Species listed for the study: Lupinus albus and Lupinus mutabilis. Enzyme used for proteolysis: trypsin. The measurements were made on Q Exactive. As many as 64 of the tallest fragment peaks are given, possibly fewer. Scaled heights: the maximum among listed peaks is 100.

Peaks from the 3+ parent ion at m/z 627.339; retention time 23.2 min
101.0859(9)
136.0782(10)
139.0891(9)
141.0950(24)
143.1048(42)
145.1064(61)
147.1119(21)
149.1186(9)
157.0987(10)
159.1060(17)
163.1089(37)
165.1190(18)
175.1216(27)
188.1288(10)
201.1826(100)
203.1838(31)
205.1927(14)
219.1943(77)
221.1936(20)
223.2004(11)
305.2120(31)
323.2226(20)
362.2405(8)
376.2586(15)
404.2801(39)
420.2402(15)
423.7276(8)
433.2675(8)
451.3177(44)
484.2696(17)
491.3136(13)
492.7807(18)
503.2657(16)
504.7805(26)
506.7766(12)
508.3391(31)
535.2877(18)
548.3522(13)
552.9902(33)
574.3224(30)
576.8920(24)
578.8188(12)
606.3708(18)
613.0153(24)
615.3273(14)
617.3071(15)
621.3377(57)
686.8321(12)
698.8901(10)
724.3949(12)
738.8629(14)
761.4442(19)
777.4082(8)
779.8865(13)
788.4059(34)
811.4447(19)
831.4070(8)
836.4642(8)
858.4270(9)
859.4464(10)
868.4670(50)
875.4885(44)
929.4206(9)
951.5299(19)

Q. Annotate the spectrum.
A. {"451.3177": "y1", "508.3391": "y2", "811.4447": "y5", "868.4670": "y6", "503.2657": "y7++", "617.3071": "y9++", "738.8629": "y12++", "404.2801": "b1", "491.3136": "b2", "761.4442": "b5", "875.4885": "b6", "506.7766": "b7++", "535.2877": "b8++", "621.3377": "p-H2O+++", "305.2120": "whole tag"}

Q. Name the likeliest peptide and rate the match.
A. (+304.21)-VSVGNNHGSTDGK(+304.21)
Estimated confidence: 99%
Also possible: none

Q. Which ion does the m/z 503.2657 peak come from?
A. Identity of m/z 503.2657: y7++ - the last 7 residues (HGSTDGK), charge 2+.

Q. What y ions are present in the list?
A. y1, y2, y5, y6, y7, y9 and y12.

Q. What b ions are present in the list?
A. b1, b2, b5, b6, b7 and b8.

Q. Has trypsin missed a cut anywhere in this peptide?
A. Missed sites: 0.